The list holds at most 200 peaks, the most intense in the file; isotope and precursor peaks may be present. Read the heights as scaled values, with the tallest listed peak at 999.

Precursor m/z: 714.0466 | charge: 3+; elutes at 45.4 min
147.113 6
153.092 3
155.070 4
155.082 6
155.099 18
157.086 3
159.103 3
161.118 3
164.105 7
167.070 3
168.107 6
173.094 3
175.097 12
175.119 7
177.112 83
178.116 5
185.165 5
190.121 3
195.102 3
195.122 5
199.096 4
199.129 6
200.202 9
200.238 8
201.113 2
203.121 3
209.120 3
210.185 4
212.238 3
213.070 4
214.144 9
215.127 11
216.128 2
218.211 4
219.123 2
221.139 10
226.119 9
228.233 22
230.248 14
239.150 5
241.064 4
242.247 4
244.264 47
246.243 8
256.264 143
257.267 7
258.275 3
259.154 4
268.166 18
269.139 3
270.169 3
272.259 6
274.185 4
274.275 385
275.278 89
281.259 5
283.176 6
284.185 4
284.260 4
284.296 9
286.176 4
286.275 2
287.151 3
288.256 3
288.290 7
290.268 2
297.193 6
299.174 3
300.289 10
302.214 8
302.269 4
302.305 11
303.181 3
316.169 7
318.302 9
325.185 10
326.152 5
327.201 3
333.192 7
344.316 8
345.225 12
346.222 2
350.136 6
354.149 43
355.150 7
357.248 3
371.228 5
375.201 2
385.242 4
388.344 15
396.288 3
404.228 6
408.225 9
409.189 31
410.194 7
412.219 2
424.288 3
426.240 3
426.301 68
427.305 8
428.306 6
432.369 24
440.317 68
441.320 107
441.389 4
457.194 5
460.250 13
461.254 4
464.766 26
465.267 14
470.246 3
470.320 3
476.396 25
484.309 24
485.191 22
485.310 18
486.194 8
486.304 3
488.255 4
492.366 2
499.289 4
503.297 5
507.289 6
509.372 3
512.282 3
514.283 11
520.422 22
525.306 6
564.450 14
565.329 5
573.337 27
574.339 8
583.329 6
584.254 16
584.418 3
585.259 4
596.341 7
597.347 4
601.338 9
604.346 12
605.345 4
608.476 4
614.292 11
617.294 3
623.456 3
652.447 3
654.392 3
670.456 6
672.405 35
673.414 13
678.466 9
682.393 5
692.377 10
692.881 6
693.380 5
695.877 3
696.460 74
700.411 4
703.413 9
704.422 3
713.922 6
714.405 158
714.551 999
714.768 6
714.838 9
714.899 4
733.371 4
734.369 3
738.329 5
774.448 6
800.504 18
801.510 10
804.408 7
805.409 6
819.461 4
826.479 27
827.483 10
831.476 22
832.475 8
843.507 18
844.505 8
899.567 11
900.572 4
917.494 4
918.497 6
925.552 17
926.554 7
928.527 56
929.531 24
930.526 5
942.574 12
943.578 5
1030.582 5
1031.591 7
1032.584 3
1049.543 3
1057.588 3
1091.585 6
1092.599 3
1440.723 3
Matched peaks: 147.113: y1, 333.192: y2, 404.228: y3, 503.297: y4, 604.346: y5, 703.413: y6, 774.448: y7, 831.476: y8, 928.527: y9, 464.766: y9++, 1091.585: y10, 1440.723: y13, 173.094: b2, 286.176: b3, 385.242: b4, 488.255: b5, 601.338: b6, 700.411: b7, 1049.543: b10, 316.169: y2-NH3, 155.082: b2-H2O, 268.166: b3-H2O, 470.246: b5-H2O, 583.329: b6-H2O, 682.393: b7-H2O, 357.248: a4, 465.267: y9++ isotope, 605.345: y5 isotope, 704.422: y6 isotope, 832.475: y8 isotope, 929.531: y9 isotope, 930.526: y9 2nd isotope
Best match: ATLVCLVSDFYPGAVTVAWK 90%
PTMs: none | Calculated mass: 2139.1074 Da | Precursor error: +4.9 ppm | Intensity explained: 8% | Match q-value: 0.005 | Neutral mass: 2139.118 Da | Order not shown by the fragments: A1-T2, S8-F10

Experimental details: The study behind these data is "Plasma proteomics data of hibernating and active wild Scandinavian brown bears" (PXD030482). Sample: Ursus arctos arctos. Sample details: material: blood plasma (EDTA); extract: 50K MWCO filter permeate. The protein sample was treated with trypsin for digestion. The fragmentation method was HCD, and the measurements were made on Q Exactive HF.